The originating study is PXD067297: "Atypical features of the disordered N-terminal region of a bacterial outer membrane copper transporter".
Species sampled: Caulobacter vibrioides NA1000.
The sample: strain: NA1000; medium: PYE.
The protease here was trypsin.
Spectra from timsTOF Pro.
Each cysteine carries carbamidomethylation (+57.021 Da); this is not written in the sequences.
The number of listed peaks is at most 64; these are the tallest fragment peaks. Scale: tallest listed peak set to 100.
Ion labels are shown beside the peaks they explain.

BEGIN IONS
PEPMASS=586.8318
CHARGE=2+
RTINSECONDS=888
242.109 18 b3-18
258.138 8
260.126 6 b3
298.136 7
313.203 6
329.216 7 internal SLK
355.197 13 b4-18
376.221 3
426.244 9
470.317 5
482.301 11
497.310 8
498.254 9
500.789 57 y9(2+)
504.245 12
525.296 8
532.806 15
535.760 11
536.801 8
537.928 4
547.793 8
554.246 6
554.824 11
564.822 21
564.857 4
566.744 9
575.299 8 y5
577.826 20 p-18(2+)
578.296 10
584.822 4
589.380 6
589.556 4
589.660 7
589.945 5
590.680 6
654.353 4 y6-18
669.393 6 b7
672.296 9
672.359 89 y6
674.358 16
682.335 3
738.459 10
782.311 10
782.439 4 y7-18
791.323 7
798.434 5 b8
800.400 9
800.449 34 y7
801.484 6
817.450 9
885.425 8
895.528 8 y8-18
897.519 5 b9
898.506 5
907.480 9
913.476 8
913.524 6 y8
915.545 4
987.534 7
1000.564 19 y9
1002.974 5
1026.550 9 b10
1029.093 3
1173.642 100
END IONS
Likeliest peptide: TASLKPAEVEK
ID confidence: 99%
Molecular formula: C51H89N13O18 | Calculated monoisotopic mass: 1171.6449 Da | Error: +3.6 ppm | Explained intensity: 41% | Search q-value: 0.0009 | Source protein: Large ribosomal subunit protein uL13 (rplM, A0A0H3C7X8) | Protein positions: 5-15 | Taxon: Caulobacter vibrioides | Residues whose order the peaks leave open: T1-A2